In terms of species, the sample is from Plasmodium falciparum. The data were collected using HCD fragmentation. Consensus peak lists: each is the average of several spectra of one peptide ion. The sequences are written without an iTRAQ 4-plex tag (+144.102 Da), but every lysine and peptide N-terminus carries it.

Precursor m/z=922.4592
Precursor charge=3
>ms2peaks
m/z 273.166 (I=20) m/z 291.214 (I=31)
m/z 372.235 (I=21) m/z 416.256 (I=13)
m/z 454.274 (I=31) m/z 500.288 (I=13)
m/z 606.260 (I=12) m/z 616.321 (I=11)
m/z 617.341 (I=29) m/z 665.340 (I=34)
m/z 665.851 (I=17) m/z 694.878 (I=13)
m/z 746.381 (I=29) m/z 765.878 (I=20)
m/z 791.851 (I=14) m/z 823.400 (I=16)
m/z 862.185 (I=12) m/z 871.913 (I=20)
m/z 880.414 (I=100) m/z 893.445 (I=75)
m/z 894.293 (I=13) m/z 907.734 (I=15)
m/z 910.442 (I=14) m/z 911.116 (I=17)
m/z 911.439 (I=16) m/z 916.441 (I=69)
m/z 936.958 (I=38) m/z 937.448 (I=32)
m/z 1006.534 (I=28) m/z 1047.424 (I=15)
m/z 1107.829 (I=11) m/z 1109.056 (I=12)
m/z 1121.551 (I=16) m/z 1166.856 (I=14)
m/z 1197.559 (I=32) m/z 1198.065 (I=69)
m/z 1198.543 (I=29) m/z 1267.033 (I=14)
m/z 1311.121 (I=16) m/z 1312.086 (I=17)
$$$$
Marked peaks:
* 291.214 = y(1)
* 454.274 = y(2)
* 617.341 = y(3)
* 746.381 = y(4)
* 893.445 = y(5)
* 1006.534 = y(6)
* 1121.551 = y(7)
* 1197.559 = y(17)^2+
* 273.166 = b(1)
* 372.235 = b(2)
* 500.288 = b(6)^2+
* 665.340 = b(9)^2+
* 765.878 = b(11)^2+
* 880.414 = b(13)^2+
* 936.958 = b(14)^2+
* 871.913 = b(13)-NH3^2+
* 916.441 = p-H2O^3+
* 665.851 = b(9)^2+ isotope
* 937.448 = b(14)^2+ isotope
* 1198.065 = y(17)^2+ isotope
Interpretation: QVPKEESENSNNDIFEYYK
Confidence: firm
Formula: C114[13C]9H185N28[15N]3O41 | Bond coverage: 12 of 18 | Residues whose order the peaks leave open: P3-E6, S7-N9, S10-N11